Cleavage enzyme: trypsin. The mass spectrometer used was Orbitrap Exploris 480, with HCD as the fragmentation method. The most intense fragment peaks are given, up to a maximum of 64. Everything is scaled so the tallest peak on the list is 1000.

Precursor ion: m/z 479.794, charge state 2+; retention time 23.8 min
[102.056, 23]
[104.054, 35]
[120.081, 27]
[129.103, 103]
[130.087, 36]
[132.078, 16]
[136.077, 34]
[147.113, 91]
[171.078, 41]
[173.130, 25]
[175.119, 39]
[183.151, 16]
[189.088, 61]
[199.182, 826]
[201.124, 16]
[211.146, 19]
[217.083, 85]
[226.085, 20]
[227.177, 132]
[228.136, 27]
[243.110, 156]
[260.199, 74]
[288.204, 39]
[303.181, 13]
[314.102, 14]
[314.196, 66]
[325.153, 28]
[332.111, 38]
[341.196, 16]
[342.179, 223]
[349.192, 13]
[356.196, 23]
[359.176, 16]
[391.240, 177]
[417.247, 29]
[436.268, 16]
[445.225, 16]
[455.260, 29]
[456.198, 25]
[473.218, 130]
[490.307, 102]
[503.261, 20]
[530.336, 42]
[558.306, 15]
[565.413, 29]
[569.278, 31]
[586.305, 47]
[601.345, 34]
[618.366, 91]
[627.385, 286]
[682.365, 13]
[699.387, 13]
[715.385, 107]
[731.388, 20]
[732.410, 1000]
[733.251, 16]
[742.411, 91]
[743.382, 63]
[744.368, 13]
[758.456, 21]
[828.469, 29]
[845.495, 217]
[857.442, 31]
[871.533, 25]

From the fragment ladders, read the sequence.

A neutral mass of 957.573 Da follows from the precursor at m/z 479.794 with charge 2+.

y ladder, read from the C-terminal end, beginning with water plus a proton (19.018):
y1 147.113: +128.095 = K
y2 260.199: +113.086 = L/I
y3 391.240: +131.041 = M
y4 490.307: +99.067 = V
y5 618.366: +128.059 = Q
y6 732.410: +114.044 = N
y7 845.495: +113.085 = L/I
Difference between MH+ and the last y ion: 113.09 = L/I

With a proton (1.007) as the starting point, the b ladder from the N-terminus reads:
b2 227.177: +226.170 = tentatively L/I + L/I
b(n) 699.387: +472.210 = an unread stretch
From the final b ion to the whole peptide (MH+ minus water): 241.18 = a gap that fits K + L/I (order open)

The match is LINQVMLK (calculated mass 957.568 Da). These steps cannot tell L from I.

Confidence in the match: 99%
Explained peaks:
y1 +K	147.113
y2 +L	260.199
y3 +M	391.240
y4 +V	490.307
y5 +Q	618.366
y6 +N	732.410
y7 +I	845.495
b2 +LI	227.177
b6	699.387
y1-H2O	129.103
y1-NH3	130.087
y5-NH3	601.345
y6-NH3	715.385
y7-NH3	828.469
b6-NH3	682.365
a2	199.182
IN internal	228.136
NQ internal	243.110
NQV internal	342.179
INQ internal	356.196
QVM internal	359.176
INQV internal	455.260
NQVM internal	473.218
immonium M	104.054
Likely co-fragmented peptide: TDDPLEIR [z=2] - y1 175.119, b2 217.083, y2 288.204, b3 332.111, y3 417.247, y4 530.336, y5 627.385, y6 742.411, y7 857.442